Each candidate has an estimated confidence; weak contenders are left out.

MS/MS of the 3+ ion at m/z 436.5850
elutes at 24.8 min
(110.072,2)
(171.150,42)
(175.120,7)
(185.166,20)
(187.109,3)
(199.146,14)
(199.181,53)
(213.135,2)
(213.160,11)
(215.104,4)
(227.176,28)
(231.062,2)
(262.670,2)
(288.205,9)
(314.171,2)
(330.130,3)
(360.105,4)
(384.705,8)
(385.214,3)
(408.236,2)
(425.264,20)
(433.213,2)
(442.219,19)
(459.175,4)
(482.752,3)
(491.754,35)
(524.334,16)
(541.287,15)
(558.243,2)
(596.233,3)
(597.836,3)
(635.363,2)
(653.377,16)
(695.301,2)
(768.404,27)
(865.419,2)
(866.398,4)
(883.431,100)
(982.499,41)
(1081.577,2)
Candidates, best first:
1) ILVVDDEVHIR (0.99)
Modifications: none | Theoretical neutral mass: 1306.7245 Da | Intensity explained: 98% | Bonds covered: 10 of 10 | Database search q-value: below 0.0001 | Protein: Response regulator (DVU_0138, Q72FS5) | Taxon: Nitratidesulfovibrio vulgaris | Observed mass: 1306.733 Da
Peaks accounted for:
y1 +R 175.120
y2 +I 288.205
y3 +H 425.264
y3²⁺ 213.135
y4 +V 524.334
y4²⁺ 262.670
y5 +E 653.377
y6 +D 768.404
y6²⁺ 384.705
y7 +D 883.431
y7²⁺ 442.219
y8 +V 982.499
y8²⁺ 491.754
y9 +V 1081.577
y9²⁺ 541.287
y10²⁺ +L 597.836
b2 +IL 227.176
y3-NH3 408.236
y5-H2O 635.363
y7-H2O 865.419
y7-NH3 866.398
y7-H2O²⁺ 433.213
y8-H2O²⁺ 482.752
a2 199.181
internal VV-CO 171.150
internal LV-CO 185.166
internal VD-CO 187.109
internal VV 199.146
internal LV 213.160
internal VD 215.104
internal DD 231.062
internal VVD 314.171
internal VDD 330.130
internal DDE 360.105
internal VDDE 459.175
H immonium 110.072

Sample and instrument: Organisms in this study: Nitratidesulfovibrio vulgaris str. Hildenborough and Methanococcus maripaludis S2. Conditions of this sample: material: whole cells; medium: CCMA medium, anaerobic, 37 °C; time: stationary phase. Cleavage enzyme: trypsin. Acquired on Orbitrap Exploris 480 with HCD.